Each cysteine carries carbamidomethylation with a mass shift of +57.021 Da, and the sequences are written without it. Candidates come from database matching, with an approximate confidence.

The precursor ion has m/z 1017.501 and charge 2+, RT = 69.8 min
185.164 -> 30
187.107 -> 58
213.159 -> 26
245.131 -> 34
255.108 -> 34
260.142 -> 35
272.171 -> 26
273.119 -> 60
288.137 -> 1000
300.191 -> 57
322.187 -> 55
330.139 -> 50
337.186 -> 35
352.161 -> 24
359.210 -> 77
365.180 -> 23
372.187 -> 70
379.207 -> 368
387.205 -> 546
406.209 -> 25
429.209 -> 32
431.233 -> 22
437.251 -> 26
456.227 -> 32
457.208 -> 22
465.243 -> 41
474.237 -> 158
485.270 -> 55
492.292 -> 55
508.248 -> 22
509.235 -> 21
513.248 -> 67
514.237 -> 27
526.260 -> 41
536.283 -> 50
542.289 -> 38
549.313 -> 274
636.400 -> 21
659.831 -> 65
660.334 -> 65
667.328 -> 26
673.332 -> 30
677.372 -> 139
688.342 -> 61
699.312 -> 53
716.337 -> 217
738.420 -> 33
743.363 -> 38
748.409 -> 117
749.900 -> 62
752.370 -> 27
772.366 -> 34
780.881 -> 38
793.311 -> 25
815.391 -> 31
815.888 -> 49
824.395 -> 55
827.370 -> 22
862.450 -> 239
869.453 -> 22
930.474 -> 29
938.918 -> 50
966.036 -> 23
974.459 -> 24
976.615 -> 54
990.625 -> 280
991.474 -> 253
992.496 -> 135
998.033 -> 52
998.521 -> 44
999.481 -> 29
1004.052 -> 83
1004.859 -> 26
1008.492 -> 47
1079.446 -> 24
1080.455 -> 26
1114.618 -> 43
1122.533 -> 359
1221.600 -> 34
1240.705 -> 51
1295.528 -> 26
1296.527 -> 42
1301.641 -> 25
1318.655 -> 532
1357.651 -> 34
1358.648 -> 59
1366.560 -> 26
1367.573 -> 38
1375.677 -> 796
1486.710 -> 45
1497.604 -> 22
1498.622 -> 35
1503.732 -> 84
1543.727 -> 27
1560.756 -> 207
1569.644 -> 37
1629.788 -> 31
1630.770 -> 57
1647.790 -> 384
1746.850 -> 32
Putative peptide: (+43.01)-MLVSGQGPVMENAQGLGFR
Probability: 0.99
Next best: n/a
Molecular formula: C86H140N26O27S2
Calculated monoisotopic mass: 2032.9823 Da
Share of listed intensity explained: 76%
Precursor neutral mass: 2032.987 Da
Order taken from the database: M10-E11, F18-R19
Fragment assignments: 185.16 (LV-CO internal), 187.11 (VS internal), 213.16 (LV internal), 255.11 (SGQ-H2O internal), 260.14 (a2), 273.12 (SGQ internal), 288.14 (b2), 300.19 (LVS internal), 322.19 (y2), 330.14 (SGQG internal), 359.21 (a3), 372.19 (VSGQ internal), 379.21 (y3), 387.21 (b3), 456.23 (b4-H2O), 457.21 (PVME internal), 474.24 (b4), 492.29 (y4), 513.25 (b5-H2O), 549.31 (y5), 659.83 (y12^2), 660.33 (y12^2 13C), 677.37 (y6), 688.34 (y13^2), 699.31 (b7-NH3), 716.34 (b7), 743.36 (y14-H2O^2), 748.41 (y7), 752.37 (y14^2), 772.37 (y15-NH3^2), 780.88 (y15^2), 815.39 (y16-H2O^2), 815.89 (y16-NH3^2), 824.40 (y16^2), 862.45 (y8), 930.47 (y18^2), 974.46 (y9-NH3), 1008.49 (precursor-H2O^2), 1122.53 (y10), 1221.60 (y11), 1318.66 (y12), 1358.65 (y13-NH3), 1375.68 (y13), 1486.71 (y14-NH3), 1503.73 (y14), 1543.73 (y15-NH3), 1560.76 (y15), 1629.79 (y16-H2O), 1630.77 (y16-NH3), 1647.79 (y16), 1746.85 (y17)

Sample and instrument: Species of origin: Homo sapiens. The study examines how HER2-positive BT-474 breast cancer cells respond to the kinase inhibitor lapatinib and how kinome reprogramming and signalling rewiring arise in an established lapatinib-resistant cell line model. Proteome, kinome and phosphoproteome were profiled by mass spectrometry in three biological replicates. Sample details: strain: BT-474; material: cultured breast cancer cells; extract: full proteome, hydrophilic strong anion exchange fractionation; fraction: 5. Proteins were proteolysed with trypsin. The experiment used HCD for fragmentation.